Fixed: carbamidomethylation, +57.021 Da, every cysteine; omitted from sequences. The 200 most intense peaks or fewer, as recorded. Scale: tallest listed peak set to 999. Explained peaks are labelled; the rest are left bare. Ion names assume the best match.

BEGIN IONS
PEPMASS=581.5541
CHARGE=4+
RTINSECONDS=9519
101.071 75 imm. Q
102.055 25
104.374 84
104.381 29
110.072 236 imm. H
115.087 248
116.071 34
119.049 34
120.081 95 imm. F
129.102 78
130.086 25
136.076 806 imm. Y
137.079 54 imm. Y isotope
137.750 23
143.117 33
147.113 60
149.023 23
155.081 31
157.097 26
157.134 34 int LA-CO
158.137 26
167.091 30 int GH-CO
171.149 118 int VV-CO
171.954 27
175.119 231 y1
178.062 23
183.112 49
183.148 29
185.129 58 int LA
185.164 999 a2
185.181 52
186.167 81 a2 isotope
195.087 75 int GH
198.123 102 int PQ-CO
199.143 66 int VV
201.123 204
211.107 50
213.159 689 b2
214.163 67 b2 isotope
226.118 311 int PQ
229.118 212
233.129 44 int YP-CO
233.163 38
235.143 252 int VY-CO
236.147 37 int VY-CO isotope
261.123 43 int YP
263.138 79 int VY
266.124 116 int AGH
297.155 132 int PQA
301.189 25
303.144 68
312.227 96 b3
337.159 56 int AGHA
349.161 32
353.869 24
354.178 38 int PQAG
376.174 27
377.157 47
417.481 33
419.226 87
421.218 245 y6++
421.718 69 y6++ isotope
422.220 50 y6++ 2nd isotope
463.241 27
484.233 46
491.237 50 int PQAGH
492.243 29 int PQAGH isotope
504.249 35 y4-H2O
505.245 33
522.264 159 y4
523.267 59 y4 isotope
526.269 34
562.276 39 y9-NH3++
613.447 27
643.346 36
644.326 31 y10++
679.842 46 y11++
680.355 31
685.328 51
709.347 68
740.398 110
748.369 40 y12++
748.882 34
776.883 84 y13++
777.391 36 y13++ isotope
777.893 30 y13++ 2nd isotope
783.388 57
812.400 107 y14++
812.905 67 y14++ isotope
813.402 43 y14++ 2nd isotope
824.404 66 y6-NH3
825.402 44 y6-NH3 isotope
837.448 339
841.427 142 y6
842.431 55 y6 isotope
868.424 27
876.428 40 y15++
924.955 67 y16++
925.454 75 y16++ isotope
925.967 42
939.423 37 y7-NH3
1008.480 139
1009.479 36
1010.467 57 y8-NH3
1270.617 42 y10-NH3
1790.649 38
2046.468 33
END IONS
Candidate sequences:
  IVVYPQAGHAFLADYRPSYR	firm
Mods: none
Chemical formula: C109H159N29O28
Monoisotopic mass: 2322.1909 Da
Error: -1.6 ppm
Intensity explained: 70%
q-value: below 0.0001
From protein: Dienelactone hydrolase family protein (L490_3069, A0ABR4RBQ3)
Protein positions: 224-243
Observed mass: 2322.187 Da

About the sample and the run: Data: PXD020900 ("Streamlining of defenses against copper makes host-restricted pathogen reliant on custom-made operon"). Biological source: Bordetella bronchiseptica. Experimental condition: material: cells; medium: Stainer-Scholte medium. The proteins underwent trypsin digestion. The instrument in this experiment was Q Exactive.